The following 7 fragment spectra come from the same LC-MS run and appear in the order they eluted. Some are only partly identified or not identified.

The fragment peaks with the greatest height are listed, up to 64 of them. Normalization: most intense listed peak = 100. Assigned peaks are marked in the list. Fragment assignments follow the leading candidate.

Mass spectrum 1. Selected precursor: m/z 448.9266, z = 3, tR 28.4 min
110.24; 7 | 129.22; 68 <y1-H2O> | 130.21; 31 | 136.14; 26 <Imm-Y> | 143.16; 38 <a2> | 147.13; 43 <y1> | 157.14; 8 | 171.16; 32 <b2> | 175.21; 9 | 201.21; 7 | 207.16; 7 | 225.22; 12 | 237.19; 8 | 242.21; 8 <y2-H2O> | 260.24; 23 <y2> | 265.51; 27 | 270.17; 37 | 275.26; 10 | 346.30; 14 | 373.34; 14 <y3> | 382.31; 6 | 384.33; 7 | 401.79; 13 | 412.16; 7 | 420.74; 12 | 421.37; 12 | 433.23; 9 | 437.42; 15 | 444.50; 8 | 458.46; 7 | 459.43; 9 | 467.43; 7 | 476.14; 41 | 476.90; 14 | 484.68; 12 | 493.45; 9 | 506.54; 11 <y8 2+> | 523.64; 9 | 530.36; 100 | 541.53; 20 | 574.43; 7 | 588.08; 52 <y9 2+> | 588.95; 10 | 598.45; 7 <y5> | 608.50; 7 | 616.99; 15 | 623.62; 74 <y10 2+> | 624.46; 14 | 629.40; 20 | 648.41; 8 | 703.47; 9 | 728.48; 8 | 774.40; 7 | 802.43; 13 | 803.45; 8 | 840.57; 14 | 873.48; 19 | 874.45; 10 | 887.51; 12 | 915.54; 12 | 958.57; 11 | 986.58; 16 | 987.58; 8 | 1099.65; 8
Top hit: VAYQREPQILK
Confidence: probable, 95%

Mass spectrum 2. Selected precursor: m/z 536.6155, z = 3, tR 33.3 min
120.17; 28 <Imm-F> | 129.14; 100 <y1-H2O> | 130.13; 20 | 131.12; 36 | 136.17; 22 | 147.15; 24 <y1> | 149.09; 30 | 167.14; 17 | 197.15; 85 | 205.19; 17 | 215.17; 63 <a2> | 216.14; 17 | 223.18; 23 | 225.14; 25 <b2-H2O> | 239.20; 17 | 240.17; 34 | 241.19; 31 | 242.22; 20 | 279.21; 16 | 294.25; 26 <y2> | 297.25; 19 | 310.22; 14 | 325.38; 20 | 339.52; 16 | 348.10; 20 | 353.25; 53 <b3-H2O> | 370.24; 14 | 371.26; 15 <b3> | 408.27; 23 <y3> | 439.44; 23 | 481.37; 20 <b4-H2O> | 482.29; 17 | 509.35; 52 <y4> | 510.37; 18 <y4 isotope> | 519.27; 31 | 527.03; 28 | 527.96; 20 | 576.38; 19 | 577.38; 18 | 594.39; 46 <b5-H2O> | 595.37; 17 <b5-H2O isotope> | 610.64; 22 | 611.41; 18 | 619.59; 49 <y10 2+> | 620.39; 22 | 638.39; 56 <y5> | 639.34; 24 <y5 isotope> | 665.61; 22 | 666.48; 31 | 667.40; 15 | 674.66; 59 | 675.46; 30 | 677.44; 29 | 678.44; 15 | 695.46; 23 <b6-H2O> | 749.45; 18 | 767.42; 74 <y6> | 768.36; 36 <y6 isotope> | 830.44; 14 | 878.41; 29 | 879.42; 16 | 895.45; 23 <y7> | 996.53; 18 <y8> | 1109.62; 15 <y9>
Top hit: ELQKLTQEETNFK
Confidence: confident, 99%

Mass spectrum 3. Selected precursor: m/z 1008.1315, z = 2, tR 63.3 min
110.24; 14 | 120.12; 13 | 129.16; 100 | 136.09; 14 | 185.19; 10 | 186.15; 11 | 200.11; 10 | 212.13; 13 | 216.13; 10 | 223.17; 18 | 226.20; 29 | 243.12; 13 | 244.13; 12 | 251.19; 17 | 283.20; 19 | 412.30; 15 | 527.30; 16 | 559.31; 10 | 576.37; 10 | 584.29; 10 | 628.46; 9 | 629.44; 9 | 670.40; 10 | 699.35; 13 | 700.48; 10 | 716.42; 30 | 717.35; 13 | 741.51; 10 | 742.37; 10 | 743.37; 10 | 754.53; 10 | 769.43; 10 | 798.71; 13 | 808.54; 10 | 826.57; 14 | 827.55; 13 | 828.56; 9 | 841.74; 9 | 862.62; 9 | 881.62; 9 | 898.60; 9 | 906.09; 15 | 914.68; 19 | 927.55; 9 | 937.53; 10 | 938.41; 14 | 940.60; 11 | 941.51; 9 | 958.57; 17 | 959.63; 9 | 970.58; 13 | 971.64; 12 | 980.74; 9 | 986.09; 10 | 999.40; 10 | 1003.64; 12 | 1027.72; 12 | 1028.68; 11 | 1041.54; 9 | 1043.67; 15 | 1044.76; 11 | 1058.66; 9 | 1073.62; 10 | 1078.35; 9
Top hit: unassigned

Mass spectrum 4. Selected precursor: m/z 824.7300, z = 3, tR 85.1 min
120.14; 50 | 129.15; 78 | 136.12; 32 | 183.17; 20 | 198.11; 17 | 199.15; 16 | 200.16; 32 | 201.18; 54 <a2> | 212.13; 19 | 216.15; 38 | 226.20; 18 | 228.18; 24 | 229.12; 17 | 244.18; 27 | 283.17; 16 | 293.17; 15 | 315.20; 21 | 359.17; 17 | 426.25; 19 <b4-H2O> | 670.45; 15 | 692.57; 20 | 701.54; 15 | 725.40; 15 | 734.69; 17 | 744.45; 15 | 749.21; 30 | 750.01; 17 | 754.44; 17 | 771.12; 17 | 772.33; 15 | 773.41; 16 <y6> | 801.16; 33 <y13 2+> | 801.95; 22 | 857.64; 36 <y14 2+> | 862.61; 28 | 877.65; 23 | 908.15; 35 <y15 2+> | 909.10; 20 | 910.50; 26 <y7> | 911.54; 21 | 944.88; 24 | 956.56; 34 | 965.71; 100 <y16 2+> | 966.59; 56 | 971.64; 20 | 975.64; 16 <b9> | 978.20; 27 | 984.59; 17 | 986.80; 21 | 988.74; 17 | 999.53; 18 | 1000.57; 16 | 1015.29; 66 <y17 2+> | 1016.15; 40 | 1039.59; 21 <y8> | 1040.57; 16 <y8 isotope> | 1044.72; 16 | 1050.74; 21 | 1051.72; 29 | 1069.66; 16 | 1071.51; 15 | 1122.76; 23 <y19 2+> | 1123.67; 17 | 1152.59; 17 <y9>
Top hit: EVSQVDTICECLLEHEEQVLR
Confidence: probable, 90%

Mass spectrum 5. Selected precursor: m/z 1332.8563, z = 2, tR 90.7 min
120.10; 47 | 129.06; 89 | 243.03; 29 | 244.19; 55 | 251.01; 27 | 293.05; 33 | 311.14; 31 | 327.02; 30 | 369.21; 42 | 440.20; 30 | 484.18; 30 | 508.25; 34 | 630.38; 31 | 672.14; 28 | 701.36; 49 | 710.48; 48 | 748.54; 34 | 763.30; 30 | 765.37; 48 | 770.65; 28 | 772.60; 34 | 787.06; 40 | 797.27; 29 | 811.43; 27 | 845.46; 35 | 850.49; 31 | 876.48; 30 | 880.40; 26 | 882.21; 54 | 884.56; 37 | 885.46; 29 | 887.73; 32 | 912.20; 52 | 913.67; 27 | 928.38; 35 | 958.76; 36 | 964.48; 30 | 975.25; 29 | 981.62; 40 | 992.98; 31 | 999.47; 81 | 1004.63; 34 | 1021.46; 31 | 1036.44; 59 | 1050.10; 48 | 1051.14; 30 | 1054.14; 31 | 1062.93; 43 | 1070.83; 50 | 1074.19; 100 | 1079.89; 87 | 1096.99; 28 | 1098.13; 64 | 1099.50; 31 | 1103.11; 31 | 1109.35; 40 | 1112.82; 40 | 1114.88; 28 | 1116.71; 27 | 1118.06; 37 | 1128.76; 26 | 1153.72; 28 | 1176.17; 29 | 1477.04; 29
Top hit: not identified

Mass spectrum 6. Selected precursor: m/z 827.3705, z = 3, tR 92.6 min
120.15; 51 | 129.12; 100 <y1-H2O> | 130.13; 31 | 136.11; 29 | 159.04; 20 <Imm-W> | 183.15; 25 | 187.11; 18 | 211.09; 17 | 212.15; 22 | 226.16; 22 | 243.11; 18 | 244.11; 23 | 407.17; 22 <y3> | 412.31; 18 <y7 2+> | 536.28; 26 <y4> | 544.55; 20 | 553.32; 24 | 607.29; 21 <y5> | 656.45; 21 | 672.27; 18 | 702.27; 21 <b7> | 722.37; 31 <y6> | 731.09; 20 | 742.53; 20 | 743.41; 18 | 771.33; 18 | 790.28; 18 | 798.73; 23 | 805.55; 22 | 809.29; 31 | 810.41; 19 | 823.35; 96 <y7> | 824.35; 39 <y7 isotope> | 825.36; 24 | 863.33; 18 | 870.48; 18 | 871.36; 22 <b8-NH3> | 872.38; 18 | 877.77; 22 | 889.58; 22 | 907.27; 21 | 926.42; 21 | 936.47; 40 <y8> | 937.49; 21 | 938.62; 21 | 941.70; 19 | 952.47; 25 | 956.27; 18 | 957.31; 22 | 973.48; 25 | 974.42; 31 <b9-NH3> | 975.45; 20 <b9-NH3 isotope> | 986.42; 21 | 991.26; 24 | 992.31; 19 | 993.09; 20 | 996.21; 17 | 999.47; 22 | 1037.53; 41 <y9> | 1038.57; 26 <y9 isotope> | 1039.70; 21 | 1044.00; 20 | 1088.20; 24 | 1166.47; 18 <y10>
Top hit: NTGDADQWCPLLETLTDAEMEK
Confidence: probable, 90%

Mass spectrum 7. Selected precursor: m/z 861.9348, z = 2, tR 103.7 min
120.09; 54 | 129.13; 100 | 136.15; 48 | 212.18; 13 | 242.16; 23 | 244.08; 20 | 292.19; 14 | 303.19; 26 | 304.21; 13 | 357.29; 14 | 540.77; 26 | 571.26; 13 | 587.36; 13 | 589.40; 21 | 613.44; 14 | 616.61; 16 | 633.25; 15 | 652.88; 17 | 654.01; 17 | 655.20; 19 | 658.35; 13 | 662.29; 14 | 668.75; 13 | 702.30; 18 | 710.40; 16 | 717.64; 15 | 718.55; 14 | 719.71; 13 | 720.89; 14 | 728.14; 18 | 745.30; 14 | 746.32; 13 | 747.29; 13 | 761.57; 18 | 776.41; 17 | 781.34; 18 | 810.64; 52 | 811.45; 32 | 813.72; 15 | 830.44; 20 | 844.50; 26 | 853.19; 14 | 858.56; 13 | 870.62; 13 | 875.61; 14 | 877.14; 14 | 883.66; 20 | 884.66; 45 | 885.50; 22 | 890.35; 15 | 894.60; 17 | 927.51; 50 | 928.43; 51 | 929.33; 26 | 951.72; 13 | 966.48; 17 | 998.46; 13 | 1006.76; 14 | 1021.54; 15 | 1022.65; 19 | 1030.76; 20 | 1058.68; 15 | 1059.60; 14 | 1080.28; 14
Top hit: unassigned

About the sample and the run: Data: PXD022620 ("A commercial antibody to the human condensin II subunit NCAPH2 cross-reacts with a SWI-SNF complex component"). Sample from Homo sapiens. Conditions of this sample: extract: on-bead tryptic digest of immunoprecipitate; method: Orbitrap Fusion. The enzyme used for digestion was trypsin. Frag. method: HCD. Fragment tolerance: 0.5 m/z.